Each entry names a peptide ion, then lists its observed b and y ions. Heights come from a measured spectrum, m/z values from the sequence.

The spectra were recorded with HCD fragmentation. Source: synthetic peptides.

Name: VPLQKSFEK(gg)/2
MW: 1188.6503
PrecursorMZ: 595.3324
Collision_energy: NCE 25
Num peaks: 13
197.128 80 b(2)
261.156 200 y(1)
310.213 20 b(3)
438.271 30 b(4)
497.272 40 y(7)^2
545.798 999 y(8)^2
624.299 40 y(4)
752.394 80 y(5)
800.466 30 b(7)
880.452 130 y(6)
929.509 140 b(8)
993.536 200 y(7)
1090.589 80 y(8)

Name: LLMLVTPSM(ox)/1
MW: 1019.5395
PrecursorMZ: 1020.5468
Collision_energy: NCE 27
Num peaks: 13
166.053 40 y(1)
227.175 60 b(2)
253.085 80 y(2)
350.138 999 y(3)
358.216 230 b(3)
451.186 619 y(4)
471.300 170 b(4)
550.254 50 y(5)
570.368 150 b(5)
663.338 20 y(6)
671.416 230 b(6)
768.469 20 b(7)
794.379 20 y(7)

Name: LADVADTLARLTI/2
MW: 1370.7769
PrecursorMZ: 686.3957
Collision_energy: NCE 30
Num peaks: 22
132.102 50 y(1)
185.128 300 b(2)
233.150 120 y(2)
300.155 929 b(3)
399.224 180 b(4)
470.261 100 b(5)
502.335 150 y(4)
513.783 150 b(10)^2
573.372 300 y(5)
585.288 40 b(6)
620.848 20 b(12)^2
686.456 210 y(6)
787.504 330 y(7)
799.420 20 b(8)
902.531 679 y(8)
973.568 999 y(9)
1026.558 100 b(10)
1072.636 210 y(10)
1139.642 90 b(11)
1187.663 350 y(11)
1240.690 30 b(12)
1258.700 90 y(12)

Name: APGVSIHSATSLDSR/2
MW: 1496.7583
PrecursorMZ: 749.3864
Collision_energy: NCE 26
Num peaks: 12
262.151 70 y(2)
325.187 10 b(4)
587.297 20 y(11)^2
662.362 20 b(7)
665.341 40 y(13)^2
713.868 40 y(14)^2
749.394 999 b(8)
836.411 30 y(8)
973.470 50 y(9)
1086.554 10 y(10)
1173.586 30 y(11)
1236.622 30 b(13)

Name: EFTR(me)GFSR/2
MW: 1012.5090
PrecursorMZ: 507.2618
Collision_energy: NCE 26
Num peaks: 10
175.119 370 y(1)
262.151 40 y(2)
277.118 60 b(2)
369.206 110 y(6)^2
442.741 999 y(7)^2
466.241 549 y(4)
548.283 40 b(4)
605.304 60 b(5)
752.373 60 b(6)
839.405 380 b(7)

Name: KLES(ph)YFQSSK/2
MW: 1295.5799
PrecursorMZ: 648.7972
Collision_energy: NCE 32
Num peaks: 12
147.113 610 y(1)
234.145 666 y(2)
242.186 361 b(2)
321.177 999 y(3)
371.229 277 b(3)
449.235 388 y(4)
596.304 527 y(5)
759.367 416 y(6)
848.359 111 b(6)
926.366 222 y(7)
976.418 166 b(7)
1168.492 194 y(9)

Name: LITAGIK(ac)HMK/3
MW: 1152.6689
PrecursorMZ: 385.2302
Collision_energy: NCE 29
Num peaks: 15
147.113 130 y(1)
227.175 150 b(2)
278.153 160 y(2)
293.163 20 y(4)^2
349.705 70 y(5)^2
378.215 450 y(6)^2
413.734 460 y(7)^2
415.212 320 y(3)
464.258 290 y(8)^2
520.800 30 y(9)^2
585.318 549 y(4)
698.402 110 y(5)
755.423 999 y(6)
826.460 330 y(7)
927.508 120 y(8)

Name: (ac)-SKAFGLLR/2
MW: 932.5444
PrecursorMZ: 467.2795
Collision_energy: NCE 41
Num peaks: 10
175.119 370 y(1)
258.145 40 b(2)
288.203 60 y(2)
329.182 110 b(3)
401.287 30 y(3)
402.758 30 y(7)^2
458.309 360 y(4)
605.377 799 y(5)
676.414 999 y(6)
804.509 40 y(7)

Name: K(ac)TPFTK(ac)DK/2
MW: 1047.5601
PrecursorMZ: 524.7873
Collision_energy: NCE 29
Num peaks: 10
147.113 20 y(1)
272.160 360 b(2)
389.211 340 y(6)^2
432.245 80 y(3)
439.735 20 y(7)^2
516.282 30 b(4)
533.293 130 y(4)
680.361 70 y(5)
777.414 999 y(6)
878.462 50 y(7)

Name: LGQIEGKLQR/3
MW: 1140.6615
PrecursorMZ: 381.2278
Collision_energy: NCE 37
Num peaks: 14
171.113 110 b(2)
175.119 470 y(1)
272.682 30 y(4)^2
299.171 100 b(3)
301.193 90 y(5)^2
303.178 250 y(2)
365.714 40 y(6)^2
416.262 500 y(3)
422.256 30 y(7)^2
514.796 10 y(9)^2
544.357 110 y(4)
601.378 999 y(5)
730.421 979 y(6)
843.505 460 y(7)

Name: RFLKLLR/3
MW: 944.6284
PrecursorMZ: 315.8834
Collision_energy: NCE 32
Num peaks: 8
175.119 999 y(1)
288.203 749 y(2)
304.177 689 b(2)
329.724 30 b(5)^2
401.287 909 y(3)
417.261 280 b(3)
529.382 160 y(4)
545.356 170 b(4)

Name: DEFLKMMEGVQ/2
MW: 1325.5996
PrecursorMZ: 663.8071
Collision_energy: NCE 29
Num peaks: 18
147.076 999 y(1)
245.077 210 b(2)
246.145 80 y(2)
303.166 40 y(3)
392.145 200 b(3)
432.209 30 y(4)
505.229 60 b(4)
541.238 10 b(9)^2
563.249 20 y(5)
633.324 30 b(5)
694.290 10 y(6)
764.365 60 b(6)
822.385 100 y(7)
895.405 40 b(7)
935.469 60 y(8)
1024.448 40 b(8)
1081.469 100 b(9)
1180.538 90 b(10)

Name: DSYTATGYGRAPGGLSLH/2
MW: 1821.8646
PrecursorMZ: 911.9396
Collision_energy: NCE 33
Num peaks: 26
156.077 999 y(1)
203.066 30 b(2)
269.161 130 y(2)
356.193 80 y(3)
366.130 40 b(3)
467.177 60 b(4)
526.298 20 y(5)
583.320 20 y(6)
592.812 20 y(12)^2
639.262 20 b(6)
643.336 30 y(13)^2
678.855 30 y(14)^2
680.373 90 y(7)
729.378 70 y(15)^2
751.410 30 y(8)
810.910 30 y(16)^2
854.426 40 y(17)^2
964.532 70 y(10)
1072.469 60 b(10)
1127.596 40 y(11)
1143.506 40 b(11)
1184.617 110 y(12)
1285.665 100 y(13)
1356.702 50 y(14)
1457.750 20 y(15)
1554.718 20 b(16)